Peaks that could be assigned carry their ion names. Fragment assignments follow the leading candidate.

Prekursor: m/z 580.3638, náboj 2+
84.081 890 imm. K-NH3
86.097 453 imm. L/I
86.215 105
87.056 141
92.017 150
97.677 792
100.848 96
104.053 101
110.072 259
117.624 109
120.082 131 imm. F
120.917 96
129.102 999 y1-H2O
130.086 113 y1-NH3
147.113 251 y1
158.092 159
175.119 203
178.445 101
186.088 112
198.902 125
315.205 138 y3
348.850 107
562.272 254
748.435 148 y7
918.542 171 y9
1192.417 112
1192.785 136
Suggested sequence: KIGLGFKTPAK 0.90
Modified residues: none; Precursor mass error: +0.5 ppm; Explained intensity: 51%; Bond coverage: 4 of 10; From protein: 40S ribosomal protein S11, putative (LtaPh_2117521, A0A640KFD1); Taxon: Leishmania tarentolae; Measured neutral mass: 1158.713 Da; Residues the ladder does not order: K1-I2, G3-L4, G5-T8, P9-A10

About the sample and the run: Species listed for the study: Leishmania tarentolae and Trypanosoma cruzi cruzi. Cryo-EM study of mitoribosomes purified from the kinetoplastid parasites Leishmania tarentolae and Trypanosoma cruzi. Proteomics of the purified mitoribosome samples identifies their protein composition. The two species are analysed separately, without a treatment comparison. Enzyme used for proteolysis: trypsin. Measured on Q Exactive (HCD).